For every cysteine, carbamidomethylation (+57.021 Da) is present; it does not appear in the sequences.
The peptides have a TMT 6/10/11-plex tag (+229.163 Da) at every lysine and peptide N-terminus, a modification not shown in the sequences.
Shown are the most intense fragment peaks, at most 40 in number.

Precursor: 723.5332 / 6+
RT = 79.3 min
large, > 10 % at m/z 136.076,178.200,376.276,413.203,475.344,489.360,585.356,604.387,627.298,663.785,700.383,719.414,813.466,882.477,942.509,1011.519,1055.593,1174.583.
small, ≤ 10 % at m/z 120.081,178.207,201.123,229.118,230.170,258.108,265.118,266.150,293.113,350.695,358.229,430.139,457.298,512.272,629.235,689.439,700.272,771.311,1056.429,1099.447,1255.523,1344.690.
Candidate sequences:
1) QVQDLELPSVEVDPCGDAQAAAEGAVLGLYEYDDLK (90%)
Precursor mass error: +1.0 ppm
Backbone bonds with an ion: 15 of 35
From protein: Cytosol aminopeptidase (Lap3, Q9CPY7)
Peak assignments:
136.076: Imm-Y
201.123: DL-CO internal
229.118: DL internal
230.170: intact tag
258.108: AEG internal
265.118: YE-CO internal
293.113: YE internal
358.229: b1
376.276: y1
413.203: PSVE internal
430.139: DPCG internal
457.298: b2
489.360: y2
512.272: PSVEV internal
585.356: b3
604.387: y3
627.298: PSVEVD internal
629.235: PCGDAQ internal
700.383: b4
719.414: y4
813.466: b5
882.477: y5
942.509: b6
1011.519: y6
1055.593: b7
1174.583: y7
1344.690: y9

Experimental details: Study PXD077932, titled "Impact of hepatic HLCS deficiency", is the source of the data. The biological material was derived from Mus musculus. Sample details: run type: fraction series; material: liver; genotype: Hlcs floxed; time: 24 h fasted; tmt mix: eGFP-injected control and iCre-injected Hlcs liver knockout; fraction: 15. Protein cleavage by trypsin. Instrument used: Orbitrap Fusion Lumos. Fragmentation used: HCD.